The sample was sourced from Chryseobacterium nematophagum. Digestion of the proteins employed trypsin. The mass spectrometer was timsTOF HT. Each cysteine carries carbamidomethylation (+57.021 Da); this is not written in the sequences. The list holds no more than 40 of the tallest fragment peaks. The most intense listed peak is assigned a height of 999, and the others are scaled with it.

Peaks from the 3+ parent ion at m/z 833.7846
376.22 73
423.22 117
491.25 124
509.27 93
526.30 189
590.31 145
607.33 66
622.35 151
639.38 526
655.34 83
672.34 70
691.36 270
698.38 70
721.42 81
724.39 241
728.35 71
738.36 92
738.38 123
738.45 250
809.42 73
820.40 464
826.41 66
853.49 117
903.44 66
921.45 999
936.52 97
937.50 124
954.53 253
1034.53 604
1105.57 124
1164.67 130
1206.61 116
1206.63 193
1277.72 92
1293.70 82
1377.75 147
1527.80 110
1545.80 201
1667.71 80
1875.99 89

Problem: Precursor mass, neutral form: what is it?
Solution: The m/z less the proton mass (1.00728), all multiplied by 3, is 2498.332 Da.

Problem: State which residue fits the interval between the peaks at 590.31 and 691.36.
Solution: Between the peaks lies a gap of 101.05, matching threonine (T), for which the residue mass is 101.05.

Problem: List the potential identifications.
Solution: LINANIVDTPLETAITQ(+0.98)TVN(+0.98)GTAK
Confidence: near certain
Competing matches: none

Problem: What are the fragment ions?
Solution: 376.22 y4; 491.25 y5; 590.31 y6; 691.36 y7; 820.40 y8; 921.45 y9; 1034.53 y10; 1105.57 y11; 1206.63 y12; 1545.80 y15; 526.30 b5; 639.38 b6; 738.45 b7; 853.49 b8; 954.53 b9; 1164.67 b11; 1293.70 b12; 903.44 y9-H2O; 1527.80 y15-H2O; 509.27 b5-NH3; 622.35 b6-NH3; 721.42 b7-NH3; 936.52 b9-H2O; 937.50 b9-NH3; 1377.75 b13-NH3

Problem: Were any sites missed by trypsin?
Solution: No.